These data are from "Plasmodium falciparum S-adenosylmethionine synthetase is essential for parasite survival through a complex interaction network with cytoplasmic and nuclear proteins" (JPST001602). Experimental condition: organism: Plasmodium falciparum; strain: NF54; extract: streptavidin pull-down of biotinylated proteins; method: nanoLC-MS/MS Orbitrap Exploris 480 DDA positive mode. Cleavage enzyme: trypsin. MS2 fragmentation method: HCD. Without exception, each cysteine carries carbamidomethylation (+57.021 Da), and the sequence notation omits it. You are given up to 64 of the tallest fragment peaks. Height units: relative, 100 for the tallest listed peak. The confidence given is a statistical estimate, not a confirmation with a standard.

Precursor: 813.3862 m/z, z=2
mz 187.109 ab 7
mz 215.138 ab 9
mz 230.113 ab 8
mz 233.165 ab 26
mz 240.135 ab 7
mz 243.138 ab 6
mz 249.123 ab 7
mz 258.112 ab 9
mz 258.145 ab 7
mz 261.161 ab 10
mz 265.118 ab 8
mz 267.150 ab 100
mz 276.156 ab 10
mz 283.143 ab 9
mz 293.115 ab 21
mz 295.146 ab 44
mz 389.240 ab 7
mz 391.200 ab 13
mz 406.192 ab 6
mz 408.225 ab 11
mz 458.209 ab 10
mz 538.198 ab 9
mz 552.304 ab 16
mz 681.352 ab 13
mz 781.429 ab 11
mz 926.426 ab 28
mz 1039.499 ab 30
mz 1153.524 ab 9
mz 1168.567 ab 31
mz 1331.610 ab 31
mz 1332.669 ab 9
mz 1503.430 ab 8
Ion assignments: {"y2 +EK": 276.156, "y3 +I": 389.240, "y4 +Y": 552.304, "y5 +E": 681.352, "y7 +NM": 926.426, "y8 +L": 1039.499, "y9 +E": 1168.567, "y10 +Y": 1331.610, "b2 +FF": 295.146, "b3 +Y": 458.209, "y2-H2O": 258.145, "a2": 267.150, "internal YE-CO": 265.118, "internal YE": 293.115, "internal NMEY": 538.198}
Candidate peptides:
1) FFYELNMEYIEK: 99%
Modified residues: none | Theoretical neutral mass: 1624.7483 Da | Intensity explained: 69% | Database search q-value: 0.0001 | Neutral mass: 1624.758 Da | Order not fixed by the main ion series: N6-M7, E11-K12